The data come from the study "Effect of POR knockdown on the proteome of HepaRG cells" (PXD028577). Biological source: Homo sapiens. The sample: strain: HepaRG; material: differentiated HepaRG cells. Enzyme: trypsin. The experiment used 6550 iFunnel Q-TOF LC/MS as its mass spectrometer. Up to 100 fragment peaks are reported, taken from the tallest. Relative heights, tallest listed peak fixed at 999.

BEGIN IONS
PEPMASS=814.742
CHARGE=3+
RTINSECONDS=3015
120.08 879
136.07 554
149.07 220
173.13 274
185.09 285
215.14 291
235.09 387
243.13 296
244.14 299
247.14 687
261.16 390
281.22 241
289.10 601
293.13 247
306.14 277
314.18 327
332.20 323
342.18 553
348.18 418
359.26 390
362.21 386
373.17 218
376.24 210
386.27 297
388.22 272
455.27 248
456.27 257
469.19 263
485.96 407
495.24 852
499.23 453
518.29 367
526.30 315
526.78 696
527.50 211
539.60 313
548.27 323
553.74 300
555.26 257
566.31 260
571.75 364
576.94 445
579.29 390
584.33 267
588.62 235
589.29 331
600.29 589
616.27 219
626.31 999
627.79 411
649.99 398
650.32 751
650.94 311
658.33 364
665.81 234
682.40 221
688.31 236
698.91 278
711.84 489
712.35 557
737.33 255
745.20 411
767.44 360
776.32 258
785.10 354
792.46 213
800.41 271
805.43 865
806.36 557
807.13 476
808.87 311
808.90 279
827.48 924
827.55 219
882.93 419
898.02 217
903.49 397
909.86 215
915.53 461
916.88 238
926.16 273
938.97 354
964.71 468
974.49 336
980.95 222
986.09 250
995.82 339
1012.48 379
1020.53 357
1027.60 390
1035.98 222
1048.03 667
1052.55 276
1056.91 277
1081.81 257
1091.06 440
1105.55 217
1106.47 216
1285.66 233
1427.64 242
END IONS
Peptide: QC(+57.02)PLYHPSSALPAPPFIAFITD
Chance of being right: 0.75
Precursor neutral mass: 2441.204 Da
Identified fragments: 235.09 (y2) | 348.18 (y3) | 495.24 (y4) | 1020.53 (y9) | 289.10 (b2) | 499.23 (b4) | 627.79 (b11++) | 711.84 (b13++) | 808.90 (b15++) | 938.97 (b17++) | 974.49 (b18++) | 1048.03 (b19++) | 548.27 (y5-H2O) | 120.08 (F immonium) | 136.07 (Y immonium) | 712.35 (b13++ 13C)